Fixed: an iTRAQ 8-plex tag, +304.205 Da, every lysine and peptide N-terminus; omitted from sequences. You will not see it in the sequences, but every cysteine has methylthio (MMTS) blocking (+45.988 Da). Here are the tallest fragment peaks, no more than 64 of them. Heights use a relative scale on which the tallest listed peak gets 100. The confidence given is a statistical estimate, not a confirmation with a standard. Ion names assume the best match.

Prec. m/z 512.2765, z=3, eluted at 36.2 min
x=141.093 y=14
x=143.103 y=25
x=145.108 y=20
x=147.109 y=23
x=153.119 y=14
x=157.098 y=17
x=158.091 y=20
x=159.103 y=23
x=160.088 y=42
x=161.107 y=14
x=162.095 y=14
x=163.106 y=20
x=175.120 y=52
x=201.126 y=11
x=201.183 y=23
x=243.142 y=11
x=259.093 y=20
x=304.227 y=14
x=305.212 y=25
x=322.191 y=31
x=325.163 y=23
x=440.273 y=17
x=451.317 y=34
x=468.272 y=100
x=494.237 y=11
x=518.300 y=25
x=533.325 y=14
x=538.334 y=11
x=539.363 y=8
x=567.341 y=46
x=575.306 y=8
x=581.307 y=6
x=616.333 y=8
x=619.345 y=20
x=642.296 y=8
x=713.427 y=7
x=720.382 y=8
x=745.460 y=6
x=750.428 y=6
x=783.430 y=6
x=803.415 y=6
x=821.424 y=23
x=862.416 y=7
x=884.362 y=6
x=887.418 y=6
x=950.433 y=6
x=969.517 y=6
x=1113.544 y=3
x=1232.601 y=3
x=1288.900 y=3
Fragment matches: 158.091 y(1)-NH3, 175.120 y(1), 305.212 whole tag, 440.273 a(1), 468.272 b(1), 518.300 y(4), 567.341 b(2), 619.345 y(5), 720.382 y(6), 803.415 y(7)-H2O, 821.424 y(7)
ID: YVM[+15.9949]TTTTLER 99%
Modified residues: oxidation on M3; Formula: C59[13C]7H111N16[15N]O22S; Explained intensity: 39%; Cleavages seen: 7 of 9; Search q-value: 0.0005; Source protein: Eukaryotic translation initiation factor 2 subunit 1 (EIF2S1, P05198); Observed mass: 1533.808 Da

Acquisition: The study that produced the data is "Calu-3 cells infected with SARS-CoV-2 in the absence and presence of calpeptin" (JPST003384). The biological material was derived from Homo sapiens. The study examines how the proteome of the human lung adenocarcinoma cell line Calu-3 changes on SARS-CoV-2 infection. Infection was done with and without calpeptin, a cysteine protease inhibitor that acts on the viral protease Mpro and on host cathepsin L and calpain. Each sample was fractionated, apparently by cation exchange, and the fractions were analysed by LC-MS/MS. Sample conditions: strain: Calu-3; material: cells. enzyme=trypsin. Mass spectrometer used: TripleTOF 5600.